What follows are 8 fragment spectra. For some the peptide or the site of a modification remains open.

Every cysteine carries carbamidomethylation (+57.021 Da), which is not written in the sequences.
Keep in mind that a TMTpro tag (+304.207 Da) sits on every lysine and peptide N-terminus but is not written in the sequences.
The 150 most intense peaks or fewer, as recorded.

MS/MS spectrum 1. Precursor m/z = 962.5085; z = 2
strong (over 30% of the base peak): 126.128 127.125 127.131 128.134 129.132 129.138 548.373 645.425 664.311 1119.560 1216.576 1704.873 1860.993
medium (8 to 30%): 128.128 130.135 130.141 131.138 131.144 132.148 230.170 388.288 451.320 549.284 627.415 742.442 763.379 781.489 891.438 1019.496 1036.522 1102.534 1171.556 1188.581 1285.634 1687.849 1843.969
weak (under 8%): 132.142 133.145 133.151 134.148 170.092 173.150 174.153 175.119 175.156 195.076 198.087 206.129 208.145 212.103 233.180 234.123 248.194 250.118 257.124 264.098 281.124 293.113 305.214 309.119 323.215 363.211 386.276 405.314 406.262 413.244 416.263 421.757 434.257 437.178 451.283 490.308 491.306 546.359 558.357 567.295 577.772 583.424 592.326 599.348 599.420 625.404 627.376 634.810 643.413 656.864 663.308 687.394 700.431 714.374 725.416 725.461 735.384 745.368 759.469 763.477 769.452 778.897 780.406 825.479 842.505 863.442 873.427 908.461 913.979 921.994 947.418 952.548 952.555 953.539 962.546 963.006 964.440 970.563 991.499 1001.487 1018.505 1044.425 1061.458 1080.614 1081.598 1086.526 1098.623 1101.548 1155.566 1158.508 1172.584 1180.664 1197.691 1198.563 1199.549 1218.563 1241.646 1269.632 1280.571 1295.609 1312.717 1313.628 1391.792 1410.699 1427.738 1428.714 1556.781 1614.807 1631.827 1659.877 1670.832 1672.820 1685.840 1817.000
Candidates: no confident match

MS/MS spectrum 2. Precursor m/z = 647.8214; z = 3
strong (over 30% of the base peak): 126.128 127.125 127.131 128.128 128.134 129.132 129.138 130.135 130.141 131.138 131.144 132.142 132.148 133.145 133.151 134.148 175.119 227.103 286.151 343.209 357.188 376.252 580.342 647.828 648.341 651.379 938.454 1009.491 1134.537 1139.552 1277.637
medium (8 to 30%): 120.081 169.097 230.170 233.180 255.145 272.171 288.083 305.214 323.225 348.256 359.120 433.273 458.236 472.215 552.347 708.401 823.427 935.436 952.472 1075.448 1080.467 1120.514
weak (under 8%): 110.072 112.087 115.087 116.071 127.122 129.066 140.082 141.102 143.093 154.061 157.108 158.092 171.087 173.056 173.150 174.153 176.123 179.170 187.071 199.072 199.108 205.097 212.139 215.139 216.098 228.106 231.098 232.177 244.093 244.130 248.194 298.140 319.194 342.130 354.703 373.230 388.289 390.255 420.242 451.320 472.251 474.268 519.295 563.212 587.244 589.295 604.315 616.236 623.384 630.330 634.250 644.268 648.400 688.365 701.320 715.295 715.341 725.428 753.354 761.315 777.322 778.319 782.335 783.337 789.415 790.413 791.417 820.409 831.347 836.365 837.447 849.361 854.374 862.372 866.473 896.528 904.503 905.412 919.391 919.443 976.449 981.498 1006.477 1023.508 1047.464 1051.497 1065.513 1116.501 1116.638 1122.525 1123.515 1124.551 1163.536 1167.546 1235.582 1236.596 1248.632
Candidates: no reliable match

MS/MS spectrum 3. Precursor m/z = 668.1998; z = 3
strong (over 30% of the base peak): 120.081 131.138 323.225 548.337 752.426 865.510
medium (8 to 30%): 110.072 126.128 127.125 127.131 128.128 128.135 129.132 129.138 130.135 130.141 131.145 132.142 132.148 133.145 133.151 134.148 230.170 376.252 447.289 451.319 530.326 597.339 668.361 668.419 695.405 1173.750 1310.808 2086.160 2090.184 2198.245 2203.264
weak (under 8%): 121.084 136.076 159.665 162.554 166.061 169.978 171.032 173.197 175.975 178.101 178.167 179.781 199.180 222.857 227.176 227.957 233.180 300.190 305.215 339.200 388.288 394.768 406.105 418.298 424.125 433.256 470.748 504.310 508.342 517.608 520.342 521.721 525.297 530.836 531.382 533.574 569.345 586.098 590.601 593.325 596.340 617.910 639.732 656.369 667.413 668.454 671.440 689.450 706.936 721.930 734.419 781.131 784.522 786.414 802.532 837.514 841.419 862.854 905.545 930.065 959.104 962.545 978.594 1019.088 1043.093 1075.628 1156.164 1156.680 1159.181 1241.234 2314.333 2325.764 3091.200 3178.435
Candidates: unidentified

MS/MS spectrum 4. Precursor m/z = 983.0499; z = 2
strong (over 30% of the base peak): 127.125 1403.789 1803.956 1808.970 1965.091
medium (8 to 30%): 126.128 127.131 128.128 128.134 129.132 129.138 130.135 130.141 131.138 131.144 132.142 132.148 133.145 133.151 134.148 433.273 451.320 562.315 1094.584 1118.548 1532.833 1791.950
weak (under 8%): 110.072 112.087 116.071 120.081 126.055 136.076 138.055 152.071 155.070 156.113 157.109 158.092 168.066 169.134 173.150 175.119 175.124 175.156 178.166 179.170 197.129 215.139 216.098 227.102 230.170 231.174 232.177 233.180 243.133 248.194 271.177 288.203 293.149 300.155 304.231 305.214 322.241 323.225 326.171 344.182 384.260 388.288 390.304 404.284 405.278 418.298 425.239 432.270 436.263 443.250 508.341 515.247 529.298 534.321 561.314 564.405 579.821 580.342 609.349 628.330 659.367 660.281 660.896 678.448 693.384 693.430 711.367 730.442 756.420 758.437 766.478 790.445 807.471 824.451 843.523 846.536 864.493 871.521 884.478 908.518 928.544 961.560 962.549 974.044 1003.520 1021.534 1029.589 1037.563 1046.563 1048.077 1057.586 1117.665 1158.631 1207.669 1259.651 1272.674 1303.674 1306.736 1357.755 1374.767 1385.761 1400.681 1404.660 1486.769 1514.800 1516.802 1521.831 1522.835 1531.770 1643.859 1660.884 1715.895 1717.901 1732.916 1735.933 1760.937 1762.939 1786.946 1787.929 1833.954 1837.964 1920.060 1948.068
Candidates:
  QEPLVPSQSM(ox)PK (very low, 30%)
  QEPVLPSQSM(ox)PK (very low, 25%)
  something unlisted (low, 45%)
The order of two neighbouring residues is in doubt.
Annotated peaks for the first candidate:
* 126.128 = tag reporter
* 127.125 = tag reporter
* 127.131 = tag reporter
* 128.128 = tag reporter
* 128.134 = tag reporter
* 129.132 = tag reporter
* 129.138 = tag reporter
* 130.135 = tag reporter
* 130.141 = tag reporter
* 131.138 = tag reporter
* 131.144 = tag reporter
* 132.142 = tag reporter
* 132.148 = tag reporter
* 133.145 = tag reporter
* 133.151 = tag reporter
* 134.148 = tag reporter
* 305.214 = intact tag
* 405.278 = a1
* 433.273 = b1
* 451.320 = y1
* 534.321 = a2
* 562.315 = b2
* 659.367 = b3
* 843.523 = a5
* 871.521 = b5
* 974.044 = precursor-H2O++
* 1094.584 = y7
* 1306.736 = y9
* 1403.789 = y10
* 1532.833 = y11
* 1965.091 = precursor

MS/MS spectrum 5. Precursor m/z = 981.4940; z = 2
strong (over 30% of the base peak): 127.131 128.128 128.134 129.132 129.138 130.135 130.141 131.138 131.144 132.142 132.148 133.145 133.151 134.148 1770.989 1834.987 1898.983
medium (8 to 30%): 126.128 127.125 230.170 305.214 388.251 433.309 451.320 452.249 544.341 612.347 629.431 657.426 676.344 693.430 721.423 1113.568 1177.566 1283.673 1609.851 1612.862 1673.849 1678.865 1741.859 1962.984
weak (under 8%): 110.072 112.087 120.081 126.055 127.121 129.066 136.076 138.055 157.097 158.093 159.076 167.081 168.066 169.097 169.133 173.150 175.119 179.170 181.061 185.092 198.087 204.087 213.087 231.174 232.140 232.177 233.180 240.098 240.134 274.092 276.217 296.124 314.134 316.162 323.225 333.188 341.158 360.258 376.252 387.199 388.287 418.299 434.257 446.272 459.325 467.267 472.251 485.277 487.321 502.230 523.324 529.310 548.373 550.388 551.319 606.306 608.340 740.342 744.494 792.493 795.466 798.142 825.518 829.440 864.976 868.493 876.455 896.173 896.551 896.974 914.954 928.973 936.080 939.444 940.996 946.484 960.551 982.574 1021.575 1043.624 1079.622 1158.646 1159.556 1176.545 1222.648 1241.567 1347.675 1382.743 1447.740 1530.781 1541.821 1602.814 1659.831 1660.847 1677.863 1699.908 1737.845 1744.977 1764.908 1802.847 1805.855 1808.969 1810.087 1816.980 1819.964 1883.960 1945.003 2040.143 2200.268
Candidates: no peptide assigned

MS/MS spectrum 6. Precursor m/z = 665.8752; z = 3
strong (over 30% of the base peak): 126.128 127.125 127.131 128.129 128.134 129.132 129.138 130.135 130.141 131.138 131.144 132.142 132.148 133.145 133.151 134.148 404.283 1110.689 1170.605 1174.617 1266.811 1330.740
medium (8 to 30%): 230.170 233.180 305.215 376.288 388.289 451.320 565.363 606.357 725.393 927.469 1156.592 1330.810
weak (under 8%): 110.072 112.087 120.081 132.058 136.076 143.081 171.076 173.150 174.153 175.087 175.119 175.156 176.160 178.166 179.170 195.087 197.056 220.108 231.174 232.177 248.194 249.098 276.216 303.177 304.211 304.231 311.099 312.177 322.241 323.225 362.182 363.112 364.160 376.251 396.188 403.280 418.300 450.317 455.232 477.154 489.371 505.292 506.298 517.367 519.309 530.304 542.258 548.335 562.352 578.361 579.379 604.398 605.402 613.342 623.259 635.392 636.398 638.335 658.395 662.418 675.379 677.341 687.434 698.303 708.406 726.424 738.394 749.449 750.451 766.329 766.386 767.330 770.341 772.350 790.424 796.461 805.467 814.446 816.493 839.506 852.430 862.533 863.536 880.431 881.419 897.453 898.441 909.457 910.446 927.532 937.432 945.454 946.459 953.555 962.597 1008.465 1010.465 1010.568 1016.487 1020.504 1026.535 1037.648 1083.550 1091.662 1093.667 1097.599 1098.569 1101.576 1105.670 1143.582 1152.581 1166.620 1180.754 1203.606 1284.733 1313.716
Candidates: no reliable match

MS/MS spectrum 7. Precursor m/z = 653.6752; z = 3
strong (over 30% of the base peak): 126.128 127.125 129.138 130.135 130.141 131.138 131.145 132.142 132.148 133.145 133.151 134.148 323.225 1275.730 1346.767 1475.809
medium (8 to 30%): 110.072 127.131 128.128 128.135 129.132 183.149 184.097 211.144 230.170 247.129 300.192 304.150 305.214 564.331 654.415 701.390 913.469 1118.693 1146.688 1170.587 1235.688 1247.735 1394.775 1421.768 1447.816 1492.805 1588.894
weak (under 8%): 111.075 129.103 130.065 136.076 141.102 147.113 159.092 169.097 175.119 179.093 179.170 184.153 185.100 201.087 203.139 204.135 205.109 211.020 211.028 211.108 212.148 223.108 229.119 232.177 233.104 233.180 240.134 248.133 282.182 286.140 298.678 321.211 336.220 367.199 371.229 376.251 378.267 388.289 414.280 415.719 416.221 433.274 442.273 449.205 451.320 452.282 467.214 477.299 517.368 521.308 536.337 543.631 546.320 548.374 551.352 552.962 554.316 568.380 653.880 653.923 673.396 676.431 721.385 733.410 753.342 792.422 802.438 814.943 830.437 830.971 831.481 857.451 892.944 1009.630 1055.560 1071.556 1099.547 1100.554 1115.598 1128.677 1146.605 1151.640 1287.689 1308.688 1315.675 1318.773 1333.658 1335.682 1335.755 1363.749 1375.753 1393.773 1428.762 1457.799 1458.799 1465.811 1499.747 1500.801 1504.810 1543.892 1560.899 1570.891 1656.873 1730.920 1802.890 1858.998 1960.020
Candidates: unknown

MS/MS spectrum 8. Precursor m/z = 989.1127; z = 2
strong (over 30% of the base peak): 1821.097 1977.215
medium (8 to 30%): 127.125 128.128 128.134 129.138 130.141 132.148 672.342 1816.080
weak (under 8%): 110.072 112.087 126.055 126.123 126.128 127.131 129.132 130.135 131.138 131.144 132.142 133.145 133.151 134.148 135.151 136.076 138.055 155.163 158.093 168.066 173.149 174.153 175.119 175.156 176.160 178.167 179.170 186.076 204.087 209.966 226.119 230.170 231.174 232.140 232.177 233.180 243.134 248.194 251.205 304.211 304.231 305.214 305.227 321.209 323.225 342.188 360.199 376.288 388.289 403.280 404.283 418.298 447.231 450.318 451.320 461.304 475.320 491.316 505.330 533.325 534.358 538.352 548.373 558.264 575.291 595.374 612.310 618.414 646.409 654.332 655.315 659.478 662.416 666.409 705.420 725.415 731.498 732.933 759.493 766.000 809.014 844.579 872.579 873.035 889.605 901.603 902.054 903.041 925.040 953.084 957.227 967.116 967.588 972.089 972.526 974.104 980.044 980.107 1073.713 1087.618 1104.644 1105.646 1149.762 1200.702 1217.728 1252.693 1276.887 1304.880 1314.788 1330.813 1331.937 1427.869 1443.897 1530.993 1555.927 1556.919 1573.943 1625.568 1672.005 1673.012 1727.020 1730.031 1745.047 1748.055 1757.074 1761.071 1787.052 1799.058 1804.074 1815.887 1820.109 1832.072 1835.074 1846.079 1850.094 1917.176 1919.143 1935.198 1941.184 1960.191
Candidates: no confident match

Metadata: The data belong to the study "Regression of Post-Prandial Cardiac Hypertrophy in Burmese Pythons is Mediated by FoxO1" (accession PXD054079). Source species: Python bivittatus. The study asks how post-prandial cardiac hypertrophy in Burmese pythons regresses during fasting after a meal. Python ventricular tissue from several feeding timepoints (2 pythons per timepoint, 2 preparations per ventricle) was profiled by TMT-based proteomics alongside transcriptomics, and FoxO1 function was tested in cultured cardiomyocytes treated with post-fed python plasma. Protease used: trypsin. The mass spectrometer was Q Exactive HF-X. The peak lists were processed by MaxQuant, which moves fragments of known charge to their 1+ m/z.